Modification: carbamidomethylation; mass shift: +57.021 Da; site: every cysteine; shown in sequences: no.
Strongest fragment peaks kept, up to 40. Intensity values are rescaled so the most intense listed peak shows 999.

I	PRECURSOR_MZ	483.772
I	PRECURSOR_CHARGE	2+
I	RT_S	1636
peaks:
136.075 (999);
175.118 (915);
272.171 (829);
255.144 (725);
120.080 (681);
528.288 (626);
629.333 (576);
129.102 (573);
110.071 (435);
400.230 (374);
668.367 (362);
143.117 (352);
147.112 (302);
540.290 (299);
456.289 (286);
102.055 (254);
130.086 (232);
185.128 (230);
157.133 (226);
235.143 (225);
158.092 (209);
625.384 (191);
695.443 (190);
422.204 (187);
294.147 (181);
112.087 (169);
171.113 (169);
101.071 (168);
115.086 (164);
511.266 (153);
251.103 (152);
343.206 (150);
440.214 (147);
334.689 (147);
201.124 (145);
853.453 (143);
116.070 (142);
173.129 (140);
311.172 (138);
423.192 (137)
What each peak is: 175.118 -> y1 +R, 343.206 -> y3 +PA, 456.289 -> y4 +L, 668.367 -> y6 +PD, 334.689 -> y6²⁺, 853.453 -> y8 +AN, 185.128 -> b2 +IA, 158.092 -> y1-NH3, 157.133 -> a2, 440.214 -> int. NPDL, 112.087 -> imm R-NH3
Peptide call: IANPDLPAR
Match confidence: 98%
Also possible: nothing close
Bonds covered: 6 of 8; Measured neutral mass: 965.529 Da; Residues the ladder does not order: P4-D5, P7-A8

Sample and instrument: Proteins were proteolysed with trypsin. Data were collected on Q Exactive HF-X.